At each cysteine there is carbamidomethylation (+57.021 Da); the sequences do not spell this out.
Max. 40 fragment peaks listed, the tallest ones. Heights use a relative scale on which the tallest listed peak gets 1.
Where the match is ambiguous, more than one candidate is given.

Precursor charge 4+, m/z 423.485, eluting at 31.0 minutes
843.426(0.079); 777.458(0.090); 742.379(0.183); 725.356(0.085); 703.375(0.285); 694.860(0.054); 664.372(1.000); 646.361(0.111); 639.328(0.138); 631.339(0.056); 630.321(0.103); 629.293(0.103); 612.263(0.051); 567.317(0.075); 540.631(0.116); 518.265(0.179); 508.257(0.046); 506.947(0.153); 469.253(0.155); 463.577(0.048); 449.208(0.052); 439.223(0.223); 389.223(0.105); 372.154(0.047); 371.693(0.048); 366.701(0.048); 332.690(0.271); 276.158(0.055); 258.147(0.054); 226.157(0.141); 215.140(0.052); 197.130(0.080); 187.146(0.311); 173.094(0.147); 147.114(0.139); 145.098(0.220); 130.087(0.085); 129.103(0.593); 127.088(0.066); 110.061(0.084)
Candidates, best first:
* ATLKENEQIPKYEK 0.99
PTMs: none | Formula: C75H123N19O25 | Monoisotopic mass: 1689.8938 Da | Matched intensity: 84% | Backbone bonds with an ion: 10 of 13 | From protein: N-chimaerin (CHN1, P15882) | Protein positions: 191-204 | Organism: Homo sapiens | Order taken from the database: E5-Q8
Fragment assignments: y1-18 at 129.103, y1-17 at 130.087, a2 at 145.098, y1 at 147.114, b2 at 173.094, TL-28 internal at 187.146, TL-18 internal at 197.130, TL internal at 215.140, PK internal at 226.157, y2-18 at 258.147, y2 at 276.158, y5^2+ at 332.690, NEQ internal at 372.154, PKY internal at 389.223, y3 at 439.223, y11^3+ at 469.253, y12^3+ at 506.947, PKYE internal at 518.265, y13^3+ at 540.631, y4 at 567.317, y10-18^2+ at 630.321, y10^2+ at 639.328, y5-18 at 646.361, y5 at 664.372, y11-17^2+ at 694.860, y11^2+ at 703.375, y6 at 777.458

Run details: Species: Homo sapiens. The peptides result from digestion with trypsin. Fragmented by HCD.